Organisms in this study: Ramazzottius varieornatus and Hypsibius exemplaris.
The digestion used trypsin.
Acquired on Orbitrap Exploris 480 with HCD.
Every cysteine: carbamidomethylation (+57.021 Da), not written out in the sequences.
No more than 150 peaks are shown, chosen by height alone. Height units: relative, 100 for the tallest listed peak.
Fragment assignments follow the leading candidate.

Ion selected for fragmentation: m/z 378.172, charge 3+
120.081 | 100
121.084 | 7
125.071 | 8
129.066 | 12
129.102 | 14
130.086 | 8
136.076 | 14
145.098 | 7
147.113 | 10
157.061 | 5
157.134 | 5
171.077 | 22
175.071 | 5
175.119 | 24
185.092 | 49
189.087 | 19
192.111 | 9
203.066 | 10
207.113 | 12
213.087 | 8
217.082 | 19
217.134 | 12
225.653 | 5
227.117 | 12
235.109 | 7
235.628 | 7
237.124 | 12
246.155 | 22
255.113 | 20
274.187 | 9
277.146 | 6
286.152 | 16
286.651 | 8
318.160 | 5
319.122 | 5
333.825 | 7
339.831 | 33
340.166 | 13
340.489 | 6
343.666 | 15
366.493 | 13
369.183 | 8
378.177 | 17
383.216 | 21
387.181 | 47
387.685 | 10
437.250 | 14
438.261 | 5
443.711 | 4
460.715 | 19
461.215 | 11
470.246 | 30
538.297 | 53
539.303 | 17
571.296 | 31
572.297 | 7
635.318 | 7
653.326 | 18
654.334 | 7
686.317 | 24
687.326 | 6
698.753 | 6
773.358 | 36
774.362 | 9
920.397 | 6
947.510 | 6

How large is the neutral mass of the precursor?
1131.494 Da, the result of (m/z minus 1.00728) times 3.

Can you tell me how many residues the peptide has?
The peptide is 10 residues long.

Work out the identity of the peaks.
- immonium F, 120.081
- immonium F isotope, 121.084
- int. TS-H2O, 171.077
- int. SD-CO, 175.071
- y1, 175.119
- a2, 185.092
- int. TS, 189.087
- y3²⁺, 192.111
- int. SD, 203.066
- int. FS-CO, 207.113
- b2, 213.087
- int. DT, 217.082
- y4-NH3²⁺, 227.117
- int. FS, 235.109
- y4²⁺, 235.628
- y2, 246.155
- y5-H2O²⁺, 277.146
- y5²⁺, 286.152
- y5²⁺ isotope, 286.651
- y9³⁺, 339.831
- y9³⁺ isotope, 340.166
- y6²⁺, 343.666
- y3, 383.216
- y7²⁺, 387.181
- y7²⁺ isotope, 387.685
- y8²⁺, 460.715
- y8²⁺ isotope, 461.215
- y4, 470.246
- y5, 571.296
- y5 isotope, 572.297
- y6, 686.317
- y6 isotope, 687.326
- y7, 773.358
- y7 isotope, 774.362

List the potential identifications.
DPFSDTSHAR
Certainty: very strong